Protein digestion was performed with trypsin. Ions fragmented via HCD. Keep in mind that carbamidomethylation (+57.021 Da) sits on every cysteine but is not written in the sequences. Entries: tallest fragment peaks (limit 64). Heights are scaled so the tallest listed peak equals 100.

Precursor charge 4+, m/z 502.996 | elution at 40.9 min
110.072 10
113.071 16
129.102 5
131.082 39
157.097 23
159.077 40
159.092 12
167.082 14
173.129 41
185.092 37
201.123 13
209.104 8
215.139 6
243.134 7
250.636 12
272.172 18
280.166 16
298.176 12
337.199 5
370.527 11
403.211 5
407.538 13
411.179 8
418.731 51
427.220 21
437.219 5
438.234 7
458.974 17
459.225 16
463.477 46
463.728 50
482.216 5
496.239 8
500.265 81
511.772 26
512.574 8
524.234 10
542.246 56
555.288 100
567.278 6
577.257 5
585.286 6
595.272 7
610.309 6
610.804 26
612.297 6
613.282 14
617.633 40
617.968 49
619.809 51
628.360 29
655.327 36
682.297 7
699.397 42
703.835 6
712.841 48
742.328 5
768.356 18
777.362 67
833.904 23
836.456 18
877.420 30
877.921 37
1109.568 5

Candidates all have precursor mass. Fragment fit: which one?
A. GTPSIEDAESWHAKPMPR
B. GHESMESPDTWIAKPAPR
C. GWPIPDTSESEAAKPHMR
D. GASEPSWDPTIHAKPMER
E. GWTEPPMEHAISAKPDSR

A

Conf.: 99%
Matched peaks:
272.172: y_2
403.211: y_3
500.265: y_4
250.636: y_4²⁺
628.360: y_5
699.397: y_6
836.456: y_7
418.731: y_7²⁺
511.772: y_8²⁺
1109.568: y_9
555.288: y_9²⁺
370.527: y_9³⁺
619.809: y_10²⁺
655.327: y_11²⁺
437.219: y_11³⁺
712.841: y_12²⁺
777.362: y_13²⁺
833.904: y_14²⁺
877.420: y_15²⁺
617.633: y_16³⁺
463.477: y_16⁴⁺
159.077: b_2
585.286: b_6
610.804: y_10-H2O²⁺
703.835: y_12-H2O²⁺
768.356: y_13-H2O²⁺
438.234: b_5-H2O
567.278: b_6-H2O
131.082: a_2
157.097: int(PS-CO)
167.082: int(PS-H2O)
173.129: int(SI-CO)
185.092: int(PS)
201.123: int(SI)
209.104: int(HA)
215.139: int(IE-CO)
243.134: int(IE)
280.166: int(PSI-H2O)
298.176: int(PSI)
337.199: int(HAK)
411.179: int(SWH)
427.220: int(PSIE)
482.216: int(SWHA)
542.246: int(PSIED)
613.282: int(PSIEDA)
110.072: Imm-H
159.092: Imm-W
463.728: y_16⁴⁺ 13C
617.968: y_16³⁺ 13C
877.921: y_15²⁺ 13C